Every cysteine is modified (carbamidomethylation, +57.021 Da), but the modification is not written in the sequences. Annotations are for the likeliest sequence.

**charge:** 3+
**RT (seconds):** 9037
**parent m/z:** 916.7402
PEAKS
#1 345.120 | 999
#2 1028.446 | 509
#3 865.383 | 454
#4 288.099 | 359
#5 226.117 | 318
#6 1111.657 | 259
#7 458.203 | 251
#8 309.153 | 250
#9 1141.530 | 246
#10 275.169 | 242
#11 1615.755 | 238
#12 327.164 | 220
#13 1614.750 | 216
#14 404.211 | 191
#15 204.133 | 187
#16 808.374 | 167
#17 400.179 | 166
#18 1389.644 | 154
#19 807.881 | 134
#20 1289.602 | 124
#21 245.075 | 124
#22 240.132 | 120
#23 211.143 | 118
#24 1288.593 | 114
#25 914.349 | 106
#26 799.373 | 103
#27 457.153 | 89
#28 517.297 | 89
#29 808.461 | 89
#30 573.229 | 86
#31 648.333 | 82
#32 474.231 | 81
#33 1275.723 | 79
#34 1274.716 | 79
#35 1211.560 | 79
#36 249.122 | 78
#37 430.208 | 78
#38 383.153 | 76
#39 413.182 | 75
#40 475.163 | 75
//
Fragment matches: 204.133: y2, 226.117: internal PQ, 245.075: internal DE, 249.122: internal TF, 275.169: y3, 288.099: b2, 309.153: internal PQT-H2O, 327.164: internal PQT, 345.120: b3, 400.179: internal NGLD, 404.211: y4, 430.208: a4, 458.203: b4, 474.231: internal PQTF, 475.163: internal DEET, 517.297: y5, 573.229: b5, 648.333: y6, 799.373: y14-NH3^2+, 807.881: y14^2+, 865.383: y8, 914.349: b8-H2O, 1028.446: y9, 1141.530: y10, 1288.593: y11, 1289.602: y11 isotope, 1389.644: y12, 1614.750: y14, 1615.755: y14 isotope
Assignment: (ac)-MNGLDEETMAPQTFLYGCMLEAGK (confidence 99%)
Modifications: acetylation on the N-terminus | Error: +1.3 ppm | Bond coverage: 15 of 23 | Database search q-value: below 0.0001 | From protein: Nucleophosmin 1a (npm1a, A0A671TUQ4) | Residues the ladder does not order: M1-N2, E6-A10, P11-Q12, G17-C18, G23-K24

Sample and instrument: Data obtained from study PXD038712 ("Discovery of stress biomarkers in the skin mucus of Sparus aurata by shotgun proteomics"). The specimen is from Sparus aurata. Sample details: material: skin mucus; treatment: hypoxia. Proteins were subjected to digestion with trypsin. The instrument used was Q Exactive.